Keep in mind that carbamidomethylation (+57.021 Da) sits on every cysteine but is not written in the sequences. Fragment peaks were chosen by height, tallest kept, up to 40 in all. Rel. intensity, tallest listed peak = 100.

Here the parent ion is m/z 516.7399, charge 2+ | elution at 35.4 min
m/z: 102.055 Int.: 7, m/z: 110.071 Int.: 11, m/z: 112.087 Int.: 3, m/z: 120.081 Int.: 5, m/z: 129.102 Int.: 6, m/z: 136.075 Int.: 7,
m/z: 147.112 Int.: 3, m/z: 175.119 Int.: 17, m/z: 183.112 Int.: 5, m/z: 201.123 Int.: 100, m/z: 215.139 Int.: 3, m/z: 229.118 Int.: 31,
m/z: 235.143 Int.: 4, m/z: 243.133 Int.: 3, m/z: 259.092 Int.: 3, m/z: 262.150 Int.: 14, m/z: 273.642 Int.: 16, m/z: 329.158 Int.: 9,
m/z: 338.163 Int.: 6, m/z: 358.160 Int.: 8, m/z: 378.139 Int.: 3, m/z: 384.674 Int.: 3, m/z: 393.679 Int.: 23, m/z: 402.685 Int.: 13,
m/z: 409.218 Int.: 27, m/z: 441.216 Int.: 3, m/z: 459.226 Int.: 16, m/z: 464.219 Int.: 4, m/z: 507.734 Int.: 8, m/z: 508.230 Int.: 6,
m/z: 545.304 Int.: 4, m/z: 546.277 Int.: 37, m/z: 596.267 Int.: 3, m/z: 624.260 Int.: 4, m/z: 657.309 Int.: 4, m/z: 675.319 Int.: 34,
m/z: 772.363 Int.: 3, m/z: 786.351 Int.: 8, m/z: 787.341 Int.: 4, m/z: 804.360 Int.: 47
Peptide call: DLEEHFSR
Certainty: secure, 99%
Modifications: none | Molecular formula: C44H65N13O16 | Precursor error: -1.9 ppm | Share of listed intensity explained: 91% | Backbone bonds with an ion: 7 of 7 | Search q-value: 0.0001 | Protein match: RRM domain-containing protein (AXG93_3437s1030, A0A176W0S2) | Taxon: Marchantia polymorpha | Residues whose order the peaks leave open: none
Matched peaks: y1 at 175.12, y2 at 262.15, y3 at 409.22, y4 at 546.28, y4++ at 273.64, y5 at 675.32, y5++ at 338.16, y6 at 804.36, y6++ at 402.69, y7++ at 459.23, b2 at 229.12, b3 at 358.16, b5 at 624.26, y5-H2O at 657.31, y5-H2O++ at 329.16, y6-H2O at 786.35, y6-NH3 at 787.34, y6-H2O++ at 393.68, a2 at 201.12, a5 at 596.27, prec-H2O++ at 507.73, prec-NH3++ at 508.23, int. LE-CO at 215.14, int. LE at 243.13, int. EE at 259.09, imm(E) at 102.06, imm(H) at 110.07, imm(R-NH3) at 112.09, imm(F) at 120.08

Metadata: Organism: Marchantia polymorpha. Conditions of this sample: run type: fraction series; material: thallus with rhizoids; pooled conditions: Tak-1, Tak-2, Mpfer-1, Mpmri-1; extract: strong cation exchange fractionation; fraction: SCX fraction 7. Enzymatic digestion was performed using trypsin. Tandem mass spectra were obtained on Q Exactive Plus by means of HCD fragmentation.